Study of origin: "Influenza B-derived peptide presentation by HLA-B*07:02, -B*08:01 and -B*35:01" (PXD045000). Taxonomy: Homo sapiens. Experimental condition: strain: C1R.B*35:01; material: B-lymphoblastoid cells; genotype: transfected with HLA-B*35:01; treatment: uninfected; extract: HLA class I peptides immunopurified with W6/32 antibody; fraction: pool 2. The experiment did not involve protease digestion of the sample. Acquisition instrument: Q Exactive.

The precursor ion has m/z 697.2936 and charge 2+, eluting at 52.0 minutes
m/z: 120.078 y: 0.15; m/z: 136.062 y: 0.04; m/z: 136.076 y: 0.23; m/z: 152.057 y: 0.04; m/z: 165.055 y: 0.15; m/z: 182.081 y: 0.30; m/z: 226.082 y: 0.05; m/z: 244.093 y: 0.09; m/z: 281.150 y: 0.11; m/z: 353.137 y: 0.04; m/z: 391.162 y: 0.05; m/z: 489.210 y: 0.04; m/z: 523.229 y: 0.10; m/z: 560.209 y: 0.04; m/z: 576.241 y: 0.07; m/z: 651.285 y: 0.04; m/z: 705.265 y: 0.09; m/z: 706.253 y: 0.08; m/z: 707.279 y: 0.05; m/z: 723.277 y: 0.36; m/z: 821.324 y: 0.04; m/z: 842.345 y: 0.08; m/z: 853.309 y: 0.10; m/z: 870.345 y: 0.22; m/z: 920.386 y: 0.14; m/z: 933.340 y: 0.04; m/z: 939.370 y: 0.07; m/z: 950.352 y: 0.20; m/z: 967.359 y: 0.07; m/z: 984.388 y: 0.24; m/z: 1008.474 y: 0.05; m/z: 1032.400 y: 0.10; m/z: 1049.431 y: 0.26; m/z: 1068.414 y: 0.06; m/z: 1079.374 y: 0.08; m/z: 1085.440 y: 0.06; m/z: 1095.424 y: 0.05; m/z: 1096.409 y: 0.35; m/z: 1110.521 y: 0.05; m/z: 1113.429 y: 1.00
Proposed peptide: YPNNSM(ox)FNEVY (95%)
PTMs: oxidation on M6; Elemental formula: C62H84N14O21S; Calculated mass: 1392.5656 Da; Precursor mass error: +5.0 ppm; Bond coverage: 7 of 10; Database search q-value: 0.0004; Taxon: Homo sapiens; Order not fixed by the main ion series: Y1-N4
What each peak is:
m/z: 120.078 y: 0.15 ion: ?; m/z: 136.062 y: 0.04 ion: ?; m/z: 136.076 y: 0.23 ion: imm(Y); m/z: 152.057 y: 0.04 ion: ?; m/z: 165.055 y: 0.15 ion: ?; m/z: 182.081 y: 0.30 ion: y1; m/z: 226.082 y: 0.05 ion: internal NE-H2O; m/z: 244.093 y: 0.09 ion: internal NE; m/z: 281.150 y: 0.11 ion: y2; m/z: 353.137 y: 0.04 ion: ?; m/z: 391.162 y: 0.05 ion: internal FNE; m/z: 489.210 y: 0.04 ion: b4; m/z: 523.229 y: 0.10 ion: ?; m/z: 560.209 y: 0.04 ion: ?; m/z: 576.241 y: 0.07 ion: b5; m/z: 651.285 y: 0.04 ion: ?; m/z: 705.265 y: 0.09 ion: b6-H2O; m/z: 706.253 y: 0.08 ion: b6-NH3; m/z: 707.279 y: 0.05 ion: internal PNNSM(ox)F; m/z: 723.277 y: 0.36 ion: b6; m/z: 821.324 y: 0.04 ion: ?; m/z: 842.345 y: 0.08 ion: a7; m/z: 853.309 y: 0.10 ion: ?; m/z: 870.345 y: 0.22 ion: b7; m/z: 920.386 y: 0.14 ion: b8-CH4SO; m/z: 933.340 y: 0.04 ion: ?; m/z: 939.370 y: 0.07 ion: ?; m/z: 950.352 y: 0.20 ion: ?; m/z: 967.359 y: 0.07 ion: b8-NH3; m/z: 984.388 y: 0.24 ion: b8; m/z: 1008.474 y: 0.05 ion: ?; m/z: 1032.400 y: 0.10 ion: ?; m/z: 1049.431 y: 0.26 ion: b9-CH4SO; m/z: 1068.414 y: 0.06 ion: ?; m/z: 1079.374 y: 0.08 ion: ?; m/z: 1085.440 y: 0.06 ion: a9; m/z: 1095.424 y: 0.05 ion: b9-H2O; m/z: 1096.409 y: 0.35 ion: b9-NH3; m/z: 1110.521 y: 0.05 ion: ?; m/z: 1113.429 y: 1.00 ion: b9